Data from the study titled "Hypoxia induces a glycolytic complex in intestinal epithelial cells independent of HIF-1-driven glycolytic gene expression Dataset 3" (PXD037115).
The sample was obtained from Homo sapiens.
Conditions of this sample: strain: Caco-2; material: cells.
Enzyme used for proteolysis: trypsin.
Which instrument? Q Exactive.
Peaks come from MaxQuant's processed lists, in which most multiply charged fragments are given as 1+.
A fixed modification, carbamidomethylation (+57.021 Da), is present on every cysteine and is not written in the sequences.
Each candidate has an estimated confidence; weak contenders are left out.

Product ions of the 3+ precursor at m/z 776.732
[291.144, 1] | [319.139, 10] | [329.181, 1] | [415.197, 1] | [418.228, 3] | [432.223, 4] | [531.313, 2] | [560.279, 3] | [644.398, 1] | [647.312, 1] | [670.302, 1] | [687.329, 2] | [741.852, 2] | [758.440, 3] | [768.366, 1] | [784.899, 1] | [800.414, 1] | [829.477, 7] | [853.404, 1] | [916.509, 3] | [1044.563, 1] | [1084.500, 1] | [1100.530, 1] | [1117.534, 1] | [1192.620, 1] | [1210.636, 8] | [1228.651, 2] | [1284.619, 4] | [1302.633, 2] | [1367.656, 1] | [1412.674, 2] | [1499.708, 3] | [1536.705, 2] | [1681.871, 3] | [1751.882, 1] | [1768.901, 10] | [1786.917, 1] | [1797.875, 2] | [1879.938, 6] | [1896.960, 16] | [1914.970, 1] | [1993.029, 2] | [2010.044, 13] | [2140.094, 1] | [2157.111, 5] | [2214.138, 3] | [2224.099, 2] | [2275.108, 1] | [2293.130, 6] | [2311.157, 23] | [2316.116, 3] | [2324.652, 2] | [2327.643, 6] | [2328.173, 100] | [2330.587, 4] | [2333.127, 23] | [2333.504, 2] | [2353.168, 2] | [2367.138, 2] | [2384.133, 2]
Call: NGFIQSLKD[-18.0106]DPSQSANLLAEAK
How sure: long shot
Competing matches: NGFIQSLKDD[-18.0106]PSQSANLLAEAK, long shot; NGFIQSLKDDPS[-18.0106]QSANLLAEAK, long shot
Same sequence; the site is what is uncertain.
Organism: Staphylococcus aureus; Precursor neutral mass: 2327.174 Da
Labelled peaks (top candidate):
a3 291.14
b3 319.14
y3-H2O 329.18
b4-NH3 415.20
y4 418.23
b4 432.22
y5 531.31
b5 560.28
y6 644.40
b6 647.31
y7 758.44
y15^2 784.90
y8 829.48
y9 916.51
y10 1044.56
b10 1100.53
y12-H2O 1210.64
y12 1228.65
b12 1284.62
b13 1412.67
b14 1499.71
y16 1681.87
y17-NH3 1751.88
y17 1768.90
b17 1797.88
y18-NH3 1879.94
y18 1896.96
y19-NH3 1993.03
y19 2010.04
y20-NH3 2140.09
y20 2157.11
y21 2214.14
precursor 2328.17